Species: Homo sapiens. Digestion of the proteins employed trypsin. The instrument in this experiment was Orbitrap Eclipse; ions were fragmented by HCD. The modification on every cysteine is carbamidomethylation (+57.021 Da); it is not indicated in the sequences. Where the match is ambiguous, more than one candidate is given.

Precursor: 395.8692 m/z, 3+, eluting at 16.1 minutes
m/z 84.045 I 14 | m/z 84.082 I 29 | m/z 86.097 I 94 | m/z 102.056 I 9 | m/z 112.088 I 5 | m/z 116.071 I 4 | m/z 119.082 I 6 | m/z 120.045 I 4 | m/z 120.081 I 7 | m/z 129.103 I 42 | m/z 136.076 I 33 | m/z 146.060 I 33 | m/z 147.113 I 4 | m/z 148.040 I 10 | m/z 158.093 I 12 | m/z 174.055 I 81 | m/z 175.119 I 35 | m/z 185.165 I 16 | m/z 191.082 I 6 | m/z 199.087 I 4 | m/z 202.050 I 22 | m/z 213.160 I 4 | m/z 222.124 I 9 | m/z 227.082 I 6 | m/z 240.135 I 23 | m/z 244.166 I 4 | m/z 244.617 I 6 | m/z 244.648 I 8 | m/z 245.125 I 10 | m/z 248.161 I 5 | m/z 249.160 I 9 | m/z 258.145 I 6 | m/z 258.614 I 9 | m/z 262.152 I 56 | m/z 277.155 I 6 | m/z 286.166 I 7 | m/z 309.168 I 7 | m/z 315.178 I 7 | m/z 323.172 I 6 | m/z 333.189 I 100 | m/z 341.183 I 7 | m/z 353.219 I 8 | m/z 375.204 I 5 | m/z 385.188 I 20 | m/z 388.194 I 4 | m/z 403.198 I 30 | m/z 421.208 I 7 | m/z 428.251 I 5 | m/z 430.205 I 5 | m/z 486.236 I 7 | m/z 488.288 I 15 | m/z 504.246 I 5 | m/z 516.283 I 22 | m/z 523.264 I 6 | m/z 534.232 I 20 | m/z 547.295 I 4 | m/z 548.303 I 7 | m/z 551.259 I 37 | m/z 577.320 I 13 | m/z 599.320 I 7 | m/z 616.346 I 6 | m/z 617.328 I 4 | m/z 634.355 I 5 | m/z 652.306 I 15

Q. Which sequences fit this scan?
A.
1) EKYLTW(diox)ASR | fairly confident

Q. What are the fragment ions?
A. imm(E-H2O) 84.045 | imm(K-NH3) 84.082 | imm(L/I) 86.097 | a1 102.056 | imm(R-NH3) 112.088 | imm(Y) 136.076 | y1-NH3 158.093 | y1 175.119 | b2-H2O 240.135 | y2-NH3 245.125 | int YL-CO 249.160 | b2 258.145 | y2 262.152 | int YL 277.155 | b5-H2O++ 309.168 | y3-H2O 315.178 | y3 333.189 | b3-H2O 403.198 | b3 421.208 | int LTW(diox)A 504.246 | b4-H2O 516.283 | y4-NH3 534.232 | y4 551.259 | b5-H2O 617.328 | y5 652.306

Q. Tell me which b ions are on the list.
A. b2 and b3.